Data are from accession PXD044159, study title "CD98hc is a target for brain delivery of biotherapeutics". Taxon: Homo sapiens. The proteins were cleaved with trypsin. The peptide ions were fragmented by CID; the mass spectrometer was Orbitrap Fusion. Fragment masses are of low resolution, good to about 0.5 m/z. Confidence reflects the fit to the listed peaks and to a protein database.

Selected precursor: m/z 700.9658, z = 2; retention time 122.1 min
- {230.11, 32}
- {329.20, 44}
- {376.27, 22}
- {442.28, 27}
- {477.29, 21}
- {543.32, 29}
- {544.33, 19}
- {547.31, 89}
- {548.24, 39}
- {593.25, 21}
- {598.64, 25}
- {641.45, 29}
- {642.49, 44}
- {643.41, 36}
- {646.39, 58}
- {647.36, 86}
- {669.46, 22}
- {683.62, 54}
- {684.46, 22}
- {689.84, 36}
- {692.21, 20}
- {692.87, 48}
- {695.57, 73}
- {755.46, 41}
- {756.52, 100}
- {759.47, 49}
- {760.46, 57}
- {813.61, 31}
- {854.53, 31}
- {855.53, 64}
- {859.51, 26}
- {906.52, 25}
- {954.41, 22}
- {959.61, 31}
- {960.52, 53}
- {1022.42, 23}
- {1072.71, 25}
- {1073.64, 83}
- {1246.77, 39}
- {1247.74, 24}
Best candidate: (tmt)-VITVLVGNK(tmt) - 99%
Mods: a TMT 6/10/11-plex tag on the N-terminus and a TMT 6/10/11-plex tag on K9 | Chemical formula: C59[13C]8H119N13[15N]2O16 | Monoisotopic mass: 1399.9168 Da | Precursor mass error: +0.2 ppm | Bonds covered: 7 of 8 | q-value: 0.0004 | Stretches of unproven order: G7-N8
Annotated peaks: 329.20 = b1 | 376.27 = y1 | 442.28 = b2 | 543.32 = b3 | 547.31 = y3 | 548.24 = y3 M+1 | 642.49 = b4 | 646.39 = y4 | 692.21 = precursor-H2O(2+) | 755.46 = b5 | 759.47 = y5 | 854.53 = b6 | 959.61 = y7 | 1072.71 = y8